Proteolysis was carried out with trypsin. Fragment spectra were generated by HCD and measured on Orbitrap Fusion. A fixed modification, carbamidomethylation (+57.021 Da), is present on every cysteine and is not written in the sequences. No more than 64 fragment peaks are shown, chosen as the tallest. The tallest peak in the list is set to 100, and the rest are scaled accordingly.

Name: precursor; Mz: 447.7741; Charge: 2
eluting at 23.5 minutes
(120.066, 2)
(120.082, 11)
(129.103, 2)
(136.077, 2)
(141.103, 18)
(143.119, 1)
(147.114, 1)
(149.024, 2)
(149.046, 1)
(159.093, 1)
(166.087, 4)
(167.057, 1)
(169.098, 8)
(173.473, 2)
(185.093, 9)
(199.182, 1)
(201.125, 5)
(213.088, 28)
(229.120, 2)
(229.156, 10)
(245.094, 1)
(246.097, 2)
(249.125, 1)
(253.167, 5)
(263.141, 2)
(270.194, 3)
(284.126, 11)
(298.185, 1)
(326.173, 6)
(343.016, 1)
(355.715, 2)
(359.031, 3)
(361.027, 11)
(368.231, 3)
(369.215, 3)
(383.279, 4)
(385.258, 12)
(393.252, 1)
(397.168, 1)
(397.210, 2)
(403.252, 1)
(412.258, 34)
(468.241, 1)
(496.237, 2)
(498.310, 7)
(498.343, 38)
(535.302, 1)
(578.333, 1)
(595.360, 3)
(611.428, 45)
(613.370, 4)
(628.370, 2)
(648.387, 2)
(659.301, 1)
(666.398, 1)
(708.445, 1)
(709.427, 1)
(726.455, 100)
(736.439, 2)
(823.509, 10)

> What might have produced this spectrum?
APDIIRPL, firm

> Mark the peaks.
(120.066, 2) ?
(120.082, 11) ?
(129.103, 2) ?
(136.077, 2) ?
(141.103, 18) a2
(143.119, 1) ?
(147.114, 1) ?
(149.024, 2) ?
(149.046, 1) ?
(159.093, 1) ?
(166.087, 4) ?
(167.057, 1) ?
(169.098, 8) b2
(173.473, 2) ?
(185.093, 9) internal-PD-CO
(199.182, 1) ?
(201.125, 5) internal-DI-CO
(213.088, 28) internal-PD
(229.120, 2) internal-DI
(229.156, 10) y2
(245.094, 1) ?
(246.097, 2) ?
(249.125, 1) ?
(253.167, 5) ?
(263.141, 2) ?
(270.194, 3) internal-IR
(284.126, 11) b3
(298.185, 1) ?
(326.173, 6) internal-PDI
(343.016, 1) ?
(355.715, 2) ?
(359.031, 3) ?
(361.027, 11) ?
(368.231, 3) y3-NH3
(369.215, 3) a4
(383.279, 4) internal-IIR
(385.258, 12) y3
(393.252, 1) ?
(397.168, 1) ?
(397.210, 2) b4
(403.252, 1) y7-H2O²⁺
(412.258, 34) y7²⁺
(468.241, 1) ?
(496.237, 2) ?
(498.310, 7) internal-DIIR
(498.343, 38) y4
(535.302, 1) ?
(578.333, 1) ?
(595.360, 3) internal-PDIIR
(611.428, 45) y5
(613.370, 4) ?
(628.370, 2) ?
(648.387, 2) b6-H2O
(659.301, 1) ?
(666.398, 1) b6
(708.445, 1) y6-H2O
(709.427, 1) y6-NH3
(726.455, 100) y6
(736.439, 2) ?
(823.509, 10) y7